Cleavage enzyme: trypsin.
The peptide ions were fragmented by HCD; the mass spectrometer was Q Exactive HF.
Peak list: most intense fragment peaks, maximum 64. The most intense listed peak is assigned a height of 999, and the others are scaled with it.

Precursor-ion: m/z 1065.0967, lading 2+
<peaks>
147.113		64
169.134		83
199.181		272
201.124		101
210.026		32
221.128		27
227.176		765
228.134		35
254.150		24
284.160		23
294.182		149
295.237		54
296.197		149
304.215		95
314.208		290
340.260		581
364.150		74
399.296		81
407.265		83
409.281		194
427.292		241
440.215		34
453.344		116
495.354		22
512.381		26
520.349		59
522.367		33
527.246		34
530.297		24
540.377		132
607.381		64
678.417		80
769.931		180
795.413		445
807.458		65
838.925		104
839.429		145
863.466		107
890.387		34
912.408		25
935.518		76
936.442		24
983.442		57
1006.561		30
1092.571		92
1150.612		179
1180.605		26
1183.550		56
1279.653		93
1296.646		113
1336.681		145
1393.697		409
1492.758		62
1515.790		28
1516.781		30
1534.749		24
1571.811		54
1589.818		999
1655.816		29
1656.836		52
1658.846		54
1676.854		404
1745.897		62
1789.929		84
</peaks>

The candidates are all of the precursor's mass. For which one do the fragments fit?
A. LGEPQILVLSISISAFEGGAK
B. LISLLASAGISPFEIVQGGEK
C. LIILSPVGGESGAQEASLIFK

Candidate C, LIILSPVGGESGAQEASLIFK.

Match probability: 0.99
Marked peaks: 147.11 y1, 294.18 y2, 407.27 y3, 520.35 y4, 607.38 y5, 678.42 y6, 807.46 y7, 935.52 y8, 1006.56 y9, 1150.61 y11, 1279.65 y12, 1336.68 y13, 1393.70 y14, 1492.76 y15, 1589.82 y16, 795.41 y16(2+), 1676.85 y17, 838.93 y17(2+), 1789.93 y18, 227.18 b2, 340.26 b3, 453.34 b4, 540.38 b5, 1571.81 y16-H2O, 1658.85 y17-H2O, 522.37 b5-H2O, 199.18 a2, 512.38 a5, 201.12 LS internal, 254.15 PVG internal, 284.16 SPV internal, 296.20 ILS-H2O internal, 314.21 ILS internal, 427.29 IILS internal, 440.22 PVGGE internal, 527.25 PVGGES internal, 839.43 y17(2+) isotope